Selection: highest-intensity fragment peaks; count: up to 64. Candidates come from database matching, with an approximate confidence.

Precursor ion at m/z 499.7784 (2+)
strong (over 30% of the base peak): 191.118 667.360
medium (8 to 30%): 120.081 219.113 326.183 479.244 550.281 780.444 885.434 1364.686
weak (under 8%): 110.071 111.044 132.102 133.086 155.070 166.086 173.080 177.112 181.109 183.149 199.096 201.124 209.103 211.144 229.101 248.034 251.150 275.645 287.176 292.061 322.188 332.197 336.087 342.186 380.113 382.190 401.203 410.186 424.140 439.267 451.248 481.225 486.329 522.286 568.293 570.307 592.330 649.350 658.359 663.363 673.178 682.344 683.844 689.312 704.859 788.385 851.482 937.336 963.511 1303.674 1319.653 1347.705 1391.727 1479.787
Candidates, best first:
1. FAIPMIHAV | secure, 99%
Elemental formula: C48H75N11O10S; Theoretical neutral mass: 997.5419 Da; Matched intensity: 70%; Source protein: ATP-dependent RNA helicase DDX24 (DDX24, Q9GZR7); Protein's organism: Homo sapiens; Order taken from the database: H7-V9
Peak labels: [(110.07, "immonium H"), (120.08, "immonium F"), (181.11, "int HA-CO"), (183.15, "int IP-CO"), (191.12, "a2"), (209.10, "int HA"), (211.14, "int IP"), (219.11, "b2"), (229.10, "int PM"), (251.15, "int IH"), (322.19, "int IHA"), (326.18, "y3"), (332.20, "b3"), (342.19, "int IPM"), (382.19, "int MIH"), (439.27, "y4"), (479.24, "int PMIH"), (550.28, "int PMIHA"), (570.31, "y5"), (667.36, "y6"), (780.44, "y7"), (851.48, "y8")]

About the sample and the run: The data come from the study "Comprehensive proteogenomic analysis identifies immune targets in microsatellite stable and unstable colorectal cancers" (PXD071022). Sample: Homo sapiens. Sample conditions: material: primary tumor tissue (colon); clinical group: colorectal adenocarcinoma; extract: HLA class I peptides (W6/32 immunoprecipitation). Keep in mind that nobody digested this sample with a protease before measuring it. Tandem mass spectra were obtained on Orbitrap Ascend.